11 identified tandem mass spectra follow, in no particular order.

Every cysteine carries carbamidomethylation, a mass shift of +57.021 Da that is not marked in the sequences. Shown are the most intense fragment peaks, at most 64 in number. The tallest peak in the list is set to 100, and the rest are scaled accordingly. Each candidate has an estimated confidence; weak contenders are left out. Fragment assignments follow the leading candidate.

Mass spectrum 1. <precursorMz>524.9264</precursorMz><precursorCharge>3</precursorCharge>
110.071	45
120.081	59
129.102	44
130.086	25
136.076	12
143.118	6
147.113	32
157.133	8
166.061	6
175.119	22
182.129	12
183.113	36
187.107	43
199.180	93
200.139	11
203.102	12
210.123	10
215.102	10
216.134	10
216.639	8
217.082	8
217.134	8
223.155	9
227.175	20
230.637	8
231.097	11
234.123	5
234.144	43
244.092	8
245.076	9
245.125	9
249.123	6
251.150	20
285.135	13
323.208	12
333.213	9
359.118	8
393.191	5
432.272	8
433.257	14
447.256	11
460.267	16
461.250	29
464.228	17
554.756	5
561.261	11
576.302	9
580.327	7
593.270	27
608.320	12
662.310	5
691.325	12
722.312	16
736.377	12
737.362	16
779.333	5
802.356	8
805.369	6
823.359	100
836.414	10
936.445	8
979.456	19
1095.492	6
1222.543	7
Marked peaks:
147.113: y1
234.144: y2
333.213: y3
447.256: y4
576.302: y5
691.325: y6
1095.492: y9
129.102: y1-18
130.086: y1-17
216.134: y2-18
802.356: y7-17
210.123: b2-18
323.208: b3-18
460.267: b4-18
461.250: b4-17
230.637: b4-18^2
608.320: b5-17
736.377: b6-18
737.362: b6-17
979.456: b8-18
554.756: b9-18^2
1222.543: b10-18
200.139: a2
359.118: internal DEN
110.071: imm H
120.081: imm F
Candidate peptides:
#1 QVLHFEQDENVSK: very strong, 99%
Molecular formula: C68H105N19O24
Mass error: -0.4 ppm
Share of listed intensity explained: 43%

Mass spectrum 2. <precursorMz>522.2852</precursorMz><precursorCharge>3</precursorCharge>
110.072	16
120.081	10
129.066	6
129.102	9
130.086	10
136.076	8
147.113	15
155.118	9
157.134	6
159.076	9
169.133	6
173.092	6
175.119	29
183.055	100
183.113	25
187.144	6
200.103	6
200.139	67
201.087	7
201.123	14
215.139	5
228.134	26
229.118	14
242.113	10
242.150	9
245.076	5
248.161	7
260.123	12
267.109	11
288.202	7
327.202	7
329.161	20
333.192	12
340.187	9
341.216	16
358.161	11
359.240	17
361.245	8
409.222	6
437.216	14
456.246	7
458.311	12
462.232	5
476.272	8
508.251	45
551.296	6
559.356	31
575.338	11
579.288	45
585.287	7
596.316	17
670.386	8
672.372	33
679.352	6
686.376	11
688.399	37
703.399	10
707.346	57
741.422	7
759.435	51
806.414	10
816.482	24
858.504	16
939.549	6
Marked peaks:
175.119: y1
288.202: y2
359.240: y3
458.311: y4
559.356: y5
688.399: y6
759.435: y7
858.504: y8
267.109: b2
437.216: b4
508.251: b5
579.288: b6
707.346: b7
806.414: b8
670.386: y6-18
741.422: y7-18
409.222: a4
551.296: a6
679.352: a7
242.150: internal GLA
110.072: imm H
Candidate peptides:
#1 HEGLAAQVAETVALR: very strong, 99%
Molecular formula: C67H113N21O22
Mass error: -2.0 ppm
Share of listed intensity explained: 41%

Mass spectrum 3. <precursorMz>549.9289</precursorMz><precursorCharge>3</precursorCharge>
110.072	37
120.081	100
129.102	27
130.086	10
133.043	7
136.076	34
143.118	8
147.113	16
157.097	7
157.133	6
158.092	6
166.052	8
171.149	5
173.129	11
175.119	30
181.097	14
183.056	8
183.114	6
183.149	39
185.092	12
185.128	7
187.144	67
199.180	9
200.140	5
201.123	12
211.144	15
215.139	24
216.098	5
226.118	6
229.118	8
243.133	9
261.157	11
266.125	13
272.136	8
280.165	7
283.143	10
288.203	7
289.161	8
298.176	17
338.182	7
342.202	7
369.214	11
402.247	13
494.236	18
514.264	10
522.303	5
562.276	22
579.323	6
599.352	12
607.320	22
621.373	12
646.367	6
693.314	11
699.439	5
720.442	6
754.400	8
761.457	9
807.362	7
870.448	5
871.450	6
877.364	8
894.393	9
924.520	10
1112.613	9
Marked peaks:
175.119: y1
289.161: y2
402.247: y3
562.276: y4
693.314: y5
807.362: y6
894.393: y7
266.125: b2
494.236: b4
607.320: b5
158.092: y1-17
272.136: y2-17
877.364: y7-17
579.323: a5
342.202: internal LDL
110.072: imm H
120.081: imm F
133.043: imm C(cam)
Candidate peptides:
#1 HQLDLFSNMCLNR: very strong, 99%
Molecular formula: C69H110N22O21S2
Mass error: -0.5 ppm
Share of listed intensity explained: 38%

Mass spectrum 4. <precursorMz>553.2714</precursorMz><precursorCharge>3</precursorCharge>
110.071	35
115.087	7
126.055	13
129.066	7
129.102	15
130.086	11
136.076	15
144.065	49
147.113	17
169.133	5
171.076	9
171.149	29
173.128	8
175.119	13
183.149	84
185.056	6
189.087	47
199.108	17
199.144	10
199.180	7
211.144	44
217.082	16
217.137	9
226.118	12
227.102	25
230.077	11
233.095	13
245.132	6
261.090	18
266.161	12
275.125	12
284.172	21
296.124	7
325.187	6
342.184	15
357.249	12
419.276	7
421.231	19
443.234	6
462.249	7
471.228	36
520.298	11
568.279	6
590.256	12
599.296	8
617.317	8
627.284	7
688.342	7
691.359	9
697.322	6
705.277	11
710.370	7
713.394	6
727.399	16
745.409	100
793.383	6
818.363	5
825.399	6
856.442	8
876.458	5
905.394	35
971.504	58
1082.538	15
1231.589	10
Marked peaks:
147.113: y1
284.172: y2
421.231: y3
520.298: y4
745.409: y6
971.504: y8
1231.589: y10
217.082: b2
129.102: y1-18
130.086: y1-17
266.161: y2-18
856.442: y7-18
1082.538: y9-18
296.124: b3-18
189.087: a2
325.187: internal PQV
342.184: internal PIM
443.234: internal TPIM
471.228: internal PIME
568.279: internal PIMEP
688.342: internal PEPQVH
697.322: internal PIMEPE
110.071: imm H
Candidate peptides:
#1 DTPIMEPEPQVHHK: very strong, 99%
Molecular formula: C72H112N20O23S
Mass error: -0.4 ppm
Share of listed intensity explained: 45%

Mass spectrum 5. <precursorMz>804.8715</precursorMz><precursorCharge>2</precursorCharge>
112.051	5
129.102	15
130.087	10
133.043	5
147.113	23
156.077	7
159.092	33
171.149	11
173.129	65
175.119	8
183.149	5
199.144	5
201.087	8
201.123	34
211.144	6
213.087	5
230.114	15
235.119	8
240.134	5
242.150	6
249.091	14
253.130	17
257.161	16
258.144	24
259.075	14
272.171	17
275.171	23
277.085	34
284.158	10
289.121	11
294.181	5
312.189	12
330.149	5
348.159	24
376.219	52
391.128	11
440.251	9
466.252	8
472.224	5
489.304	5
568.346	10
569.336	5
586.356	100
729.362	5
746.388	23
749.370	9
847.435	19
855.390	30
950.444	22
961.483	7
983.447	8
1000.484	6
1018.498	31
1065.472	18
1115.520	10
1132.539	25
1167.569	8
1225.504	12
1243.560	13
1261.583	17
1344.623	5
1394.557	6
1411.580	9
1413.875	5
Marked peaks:
147.113: y1
275.171: y2
376.219: y3
489.304: y4
586.356: y5
746.388: y6
847.435: y7
961.483: y8
1018.498: y9
1132.539: y10
1261.583: y11
201.123: b2
348.159: b3
129.102: y1-18
130.087: y1-17
257.161: y2-18
258.144: y2-17
568.346: y5-18
729.362: y6-17
1000.484: y9-18
1115.520: y10-17
1344.623: y12-64
284.158: b3-64
330.149: b3-18
173.129: a2
183.149: internal PL-28
211.144: internal PL
230.114: internal TQ
249.091: internal M[Oxidation]E-28
259.075: internal M[Oxidation]E-18
277.085: internal M[Oxidation]E
294.181: internal PLT-18
312.189: internal PLT
391.128: internal M[Oxidation]EN
440.251: internal PLTQ
472.224: internal TCPL
133.043: imm C(cam)
Candidate peptides:
#1 SIM[Oxidation]ENGNTCPLTQK: very strong, 99%
Molecular formula: C64H109N19O25S2
Mass error: +0.1 ppm
Share of listed intensity explained: 70%

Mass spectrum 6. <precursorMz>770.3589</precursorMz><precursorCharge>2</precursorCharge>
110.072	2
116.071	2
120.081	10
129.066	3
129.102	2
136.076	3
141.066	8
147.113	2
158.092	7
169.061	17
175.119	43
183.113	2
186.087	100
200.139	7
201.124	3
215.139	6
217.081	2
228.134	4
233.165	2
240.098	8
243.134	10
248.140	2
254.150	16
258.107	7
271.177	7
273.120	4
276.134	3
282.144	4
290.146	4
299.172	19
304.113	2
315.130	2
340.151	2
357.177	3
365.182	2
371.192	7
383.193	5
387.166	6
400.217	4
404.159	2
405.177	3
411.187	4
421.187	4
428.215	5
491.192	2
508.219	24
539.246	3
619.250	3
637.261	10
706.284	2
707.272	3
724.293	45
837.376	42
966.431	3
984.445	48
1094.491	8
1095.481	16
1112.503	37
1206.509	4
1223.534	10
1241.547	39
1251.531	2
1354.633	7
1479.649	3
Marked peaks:
175.119: y1
290.146: y2
421.187: y3
508.219: y4
637.261: y5
724.293: y6
837.376: y7
984.445: y8
1112.503: y9
1241.547: y10
1354.633: y11
186.087: b2
299.172: b3
428.215: b4
273.120: y2-17
404.159: y3-17
491.192: y4-17
619.250: y5-18
706.284: y6-18
707.272: y6-17
966.431: y8-18
1094.491: y9-18
1095.481: y9-17
1223.534: y10-18
169.061: b2-17
282.144: b3-17
411.187: b4-17
539.246: b5-17
158.092: a2
271.177: a3
400.217: a4
183.113: internal LS-18
200.139: internal NI-28
201.124: internal LS
215.139: internal IE-28
217.081: internal SE
228.134: internal NI
240.098: internal EQ-18
243.134: internal IE
248.140: internal QF-28
258.107: internal EQ
276.134: internal QF
304.113: internal SES
357.177: internal NIE
371.192: internal IEQ
387.166: internal EQF-18
405.177: internal EQF
120.081: imm F
Candidate peptides:
#1 ANIEQFLSESMDR: very strong, 99%
Molecular formula: C64H102N18O24S
Mass error: -0.2 ppm
Share of listed intensity explained: 91%

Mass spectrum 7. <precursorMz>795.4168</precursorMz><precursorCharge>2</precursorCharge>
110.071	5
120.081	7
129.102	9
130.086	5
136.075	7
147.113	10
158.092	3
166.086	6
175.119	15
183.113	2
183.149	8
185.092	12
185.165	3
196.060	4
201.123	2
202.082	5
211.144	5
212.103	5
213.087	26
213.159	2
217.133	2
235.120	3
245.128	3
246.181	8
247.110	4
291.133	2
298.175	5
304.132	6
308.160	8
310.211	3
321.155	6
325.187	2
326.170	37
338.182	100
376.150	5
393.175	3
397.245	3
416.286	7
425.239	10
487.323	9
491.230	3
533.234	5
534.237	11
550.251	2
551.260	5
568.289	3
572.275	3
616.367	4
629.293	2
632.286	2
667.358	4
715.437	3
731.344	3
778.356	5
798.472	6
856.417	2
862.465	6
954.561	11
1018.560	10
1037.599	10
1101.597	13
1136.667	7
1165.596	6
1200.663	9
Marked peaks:
147.113: y1
246.181: y2
416.286: y4
487.323: y5
616.367: y6
715.437: y7
862.465: y8
1018.560: y10
1165.596: y11
213.087: b2
326.170: b3
425.239: b4
572.275: b5
629.293: b6
129.102: y1-18
130.086: y1-17
798.472: y8-64
954.561: y10-64
1101.597: y11-64
1200.663: y12-64
308.160: b3-18
185.092: a2
298.175: a3
397.245: a4
304.132: internal VM[Oxidation]G
310.211: internal PIV
376.150: internal M[Oxidation]VE
Candidate peptides:
#1 DPIVM[Oxidation]GVM[Oxidation]VEAGIVK: very strong, 99%
Molecular formula: C69H120N16O22S2
Mass error: -0.9 ppm
Share of listed intensity explained: 47%

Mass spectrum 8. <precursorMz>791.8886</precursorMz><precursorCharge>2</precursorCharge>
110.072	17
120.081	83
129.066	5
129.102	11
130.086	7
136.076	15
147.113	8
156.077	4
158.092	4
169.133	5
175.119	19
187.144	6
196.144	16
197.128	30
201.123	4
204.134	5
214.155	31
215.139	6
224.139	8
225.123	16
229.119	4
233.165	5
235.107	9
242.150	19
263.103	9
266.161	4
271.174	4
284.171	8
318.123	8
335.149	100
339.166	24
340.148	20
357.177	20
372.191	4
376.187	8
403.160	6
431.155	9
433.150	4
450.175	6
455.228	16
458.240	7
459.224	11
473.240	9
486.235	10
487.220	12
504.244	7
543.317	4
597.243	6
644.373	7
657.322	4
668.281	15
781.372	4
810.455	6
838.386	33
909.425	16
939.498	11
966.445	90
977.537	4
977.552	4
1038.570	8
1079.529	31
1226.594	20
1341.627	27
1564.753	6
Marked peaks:
175.119: y1
335.149: y2
450.175: y3
597.243: y4
668.281: y5
781.372: y6
838.386: y7
909.425: y8
966.445: y9
1079.529: y10
1226.594: y11
1341.627: y12
242.150: b2
357.177: b3
504.244: b4
158.092: y1-17
318.123: y2-17
433.150: y3-17
224.139: b2-18
225.123: b2-17
339.166: b3-18
340.148: b3-17
486.235: b4-18
487.220: b4-17
657.322: b6-17
214.155: a2
129.066: internal GA
201.123: internal LD-28
229.119: internal LD
235.107: internal DF-28
263.103: internal DF
376.187: internal LDF
120.081: imm F
Candidate peptides:
#1 QLDFLGAGLAFDCR: very strong, 99%
Molecular formula: C70H107N19O21S
Mass error: +1.1 ppm
Share of listed intensity explained: 72%

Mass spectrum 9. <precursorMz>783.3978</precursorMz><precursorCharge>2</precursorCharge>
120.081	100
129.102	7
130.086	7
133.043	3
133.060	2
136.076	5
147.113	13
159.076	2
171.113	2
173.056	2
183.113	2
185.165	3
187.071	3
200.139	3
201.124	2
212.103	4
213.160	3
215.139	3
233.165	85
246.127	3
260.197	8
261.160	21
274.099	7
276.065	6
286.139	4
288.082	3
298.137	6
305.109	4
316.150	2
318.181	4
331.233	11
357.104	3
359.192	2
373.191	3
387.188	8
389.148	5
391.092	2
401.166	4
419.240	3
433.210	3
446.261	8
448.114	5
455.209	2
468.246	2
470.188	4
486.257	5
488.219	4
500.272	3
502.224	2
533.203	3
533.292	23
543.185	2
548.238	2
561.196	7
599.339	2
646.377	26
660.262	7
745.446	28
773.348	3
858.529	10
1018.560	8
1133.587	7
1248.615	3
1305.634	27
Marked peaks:
147.113: y1
260.197: y2
331.233: y3
446.261: y4
533.292: y5
646.377: y6
745.446: y7
858.529: y8
1018.560: y9
1133.587: y10
1248.615: y11
1305.634: y12
261.160: b2
318.181: b3
433.210: b4
548.238: b5
129.102: y1-18
130.086: y1-17
233.165: a2
159.076: internal DA-28
171.113: internal LG
173.056: internal GD
183.113: internal LS-18
185.165: internal IV-28
187.071: internal DA
201.124: internal LS
213.160: internal IV
276.065: internal DC
286.139: internal LGD
288.082: internal GDD
298.137: internal LSD-18
316.150: internal LSD
373.191: internal CIV
387.188: internal LSDA
389.148: internal DCI
391.092: internal DDC
401.166: internal LGDD
448.114: internal GDDC
488.219: internal DCIV
120.081: imm F
133.043: imm C(cam)
Candidate peptides:
#1 FLGDDCIVLSDALK: very strong, 99%
Molecular formula: C69H112N16O23S
Mass error: +0.2 ppm
Share of listed intensity explained: 86%

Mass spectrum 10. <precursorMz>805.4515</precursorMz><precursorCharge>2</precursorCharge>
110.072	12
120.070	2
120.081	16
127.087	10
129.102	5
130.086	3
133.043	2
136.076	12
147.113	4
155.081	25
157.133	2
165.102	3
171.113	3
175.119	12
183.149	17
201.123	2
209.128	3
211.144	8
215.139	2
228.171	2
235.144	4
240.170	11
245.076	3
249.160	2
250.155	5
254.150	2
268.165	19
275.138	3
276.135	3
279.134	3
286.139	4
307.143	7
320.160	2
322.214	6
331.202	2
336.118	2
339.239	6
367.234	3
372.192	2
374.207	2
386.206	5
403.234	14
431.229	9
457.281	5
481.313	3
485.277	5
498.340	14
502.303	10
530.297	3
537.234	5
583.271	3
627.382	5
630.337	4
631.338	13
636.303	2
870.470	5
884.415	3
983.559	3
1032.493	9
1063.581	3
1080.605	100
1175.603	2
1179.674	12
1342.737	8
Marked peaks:
175.119: y1
498.340: y4
627.382: y5
870.470: y7
983.559: y8
1080.605: y9
1179.674: y10
1342.737: y11
155.081: b2
268.165: b3
431.229: b4
530.297: b5
481.313: y4-17
1063.581: y9-17
250.155: b3-18
127.087: a2
240.170: a3
403.234: a4
502.303: a5
183.149: internal PI-28
211.144: internal PI
374.207: internal PIY
583.271: internal PLNEE
136.076: imm Y
Candidate peptides:
#1 GPIYVPLNEEPLLR: very strong, 99%
Molecular formula: C75H120N18O21
Mass error: +0.6 ppm
Share of listed intensity explained: 65%

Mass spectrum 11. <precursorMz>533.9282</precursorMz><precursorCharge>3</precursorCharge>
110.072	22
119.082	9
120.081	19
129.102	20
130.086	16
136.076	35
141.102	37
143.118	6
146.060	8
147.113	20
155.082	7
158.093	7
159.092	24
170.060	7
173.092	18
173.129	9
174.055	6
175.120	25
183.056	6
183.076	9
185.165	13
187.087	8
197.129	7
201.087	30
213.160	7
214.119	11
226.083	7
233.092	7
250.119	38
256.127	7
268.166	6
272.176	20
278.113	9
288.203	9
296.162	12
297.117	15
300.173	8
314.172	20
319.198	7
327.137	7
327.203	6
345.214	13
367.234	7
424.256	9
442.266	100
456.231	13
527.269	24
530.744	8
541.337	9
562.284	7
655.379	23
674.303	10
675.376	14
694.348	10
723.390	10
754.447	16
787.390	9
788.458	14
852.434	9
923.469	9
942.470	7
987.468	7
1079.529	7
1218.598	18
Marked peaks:
175.120: y1
456.231: y4
527.269: y5
674.303: y6
787.390: y7
987.468: y9
300.173: b2
158.093: y1-17
723.390: y7-64
852.434: y8-64
923.469: y9-64
272.176: a2
110.072: imm H
159.092: imm W
Candidate peptides:
#1 IWQNAAELM[Oxidation]AGSHR: very strong, 98%
Molecular formula: C68H106N22O21S
Mass error: +0.3 ppm
Share of listed intensity explained: 21%
Source protein: Multifunctional fusion protein (LOC118262586, A0A9R0EFD5)
Location: 128-141

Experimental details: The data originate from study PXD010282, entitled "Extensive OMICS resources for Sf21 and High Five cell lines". Organisms in this study: Spodoptera frugiperda and Trichoplusia ni. The digest was prepared with trypsin. Multiply charged fragments may be listed at their singly charged m/z, since the data were charge-deconvoluted.